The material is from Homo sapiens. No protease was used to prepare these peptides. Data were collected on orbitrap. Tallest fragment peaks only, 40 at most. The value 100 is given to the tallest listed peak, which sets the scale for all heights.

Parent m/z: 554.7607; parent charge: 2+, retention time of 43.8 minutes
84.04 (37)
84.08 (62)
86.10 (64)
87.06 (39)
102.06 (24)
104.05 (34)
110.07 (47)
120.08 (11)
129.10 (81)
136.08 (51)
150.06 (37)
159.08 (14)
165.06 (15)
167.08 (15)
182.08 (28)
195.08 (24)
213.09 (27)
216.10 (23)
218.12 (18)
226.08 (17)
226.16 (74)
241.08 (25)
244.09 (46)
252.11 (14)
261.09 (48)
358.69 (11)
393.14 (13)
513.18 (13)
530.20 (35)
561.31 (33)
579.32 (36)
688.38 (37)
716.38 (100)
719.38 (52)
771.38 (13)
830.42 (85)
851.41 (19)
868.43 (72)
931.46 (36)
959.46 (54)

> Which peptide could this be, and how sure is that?
[Gln->pyro-Glu]-QEPKIHNEM (99%)

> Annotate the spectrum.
{"84.04": "a1", "84.08": "Imm-K-NH3", "86.10": "Imm-L/I", "87.06": "Imm-N", "102.06": "Imm-E", "104.05": "Imm-M", "110.07": "Imm-H", "150.06": "y1", "213.09": "a2", "216.10": "int(NE-CO)", "226.08": "int(NE-H2O)", "226.16": "int(PK)", "241.08": "b2", "244.09": "int(NE)", "252.11": "int(HN)", "261.09": "y2-H2O", "358.69": "b6^2", "393.14": "y3", "513.18": "y4-NH3", "530.20": "y4", "561.31": "b5-H2O", "579.32": "b5", "688.38": "a6", "716.38": "b6", "771.38": "y6", "830.42": "b7", "851.41": "y7-NH3", "868.43": "y7", "931.46": "a8", "959.46": "b8"}

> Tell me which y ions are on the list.
y1, y3, y4, y6 and y7.

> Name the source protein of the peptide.
Ligand-dependent nuclear receptor-interacting factor 1 (LRIF1, Q5T3J3), residues 529 to 537.

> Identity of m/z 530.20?
m/z 530.20, ion y4, the last 4 residues (HNEM), charge 1+.

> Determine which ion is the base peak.
The signal at m/z 716.38 corresponds to b6, namely the first 6 residues (QEPKIH), charge 1+.